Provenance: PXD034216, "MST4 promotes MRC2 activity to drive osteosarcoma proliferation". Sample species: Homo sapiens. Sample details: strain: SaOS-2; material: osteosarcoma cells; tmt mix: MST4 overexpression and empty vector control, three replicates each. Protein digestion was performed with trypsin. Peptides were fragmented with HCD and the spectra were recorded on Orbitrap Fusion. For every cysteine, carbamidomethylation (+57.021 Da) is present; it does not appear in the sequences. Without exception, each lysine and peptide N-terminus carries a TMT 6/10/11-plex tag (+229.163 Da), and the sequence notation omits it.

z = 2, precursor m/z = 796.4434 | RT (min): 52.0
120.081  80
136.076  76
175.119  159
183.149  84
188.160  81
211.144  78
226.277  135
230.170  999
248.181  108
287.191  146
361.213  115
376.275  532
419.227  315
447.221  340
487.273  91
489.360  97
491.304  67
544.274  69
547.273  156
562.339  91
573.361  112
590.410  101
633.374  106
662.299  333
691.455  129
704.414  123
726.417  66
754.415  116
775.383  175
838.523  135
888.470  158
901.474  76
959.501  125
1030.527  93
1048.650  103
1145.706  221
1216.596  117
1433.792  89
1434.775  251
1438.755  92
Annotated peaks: tag ion = 230.170, y_1+ = 376.275, b_4+ = 662.299, b_5+ = 775.383, b_6+ = 888.470, b_3+ = 547.273, b_7+ = 959.501, y_5+ = 704.414, b_10+ = 1216.596, b_1+ = 361.213, y_4+ = 633.374, b_8+ = 1030.527, y_3+ = 562.339, y_2+ = 491.304
Likeliest peptide: MADDLLAAADK
Assignment confidence: 0.99
PTMs: only the fixed ones
Theoretical neutral mass: 1590.8693 Da
Precursor error: +1.9 ppm
Explained intensity: 49%
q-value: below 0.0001
Protein match: Speckle-type POZ protein (SPOP, O43791)
Protein positions: 269-279
Observed mass: 1590.872 Da
Order not fixed by the main ion series: A2-D3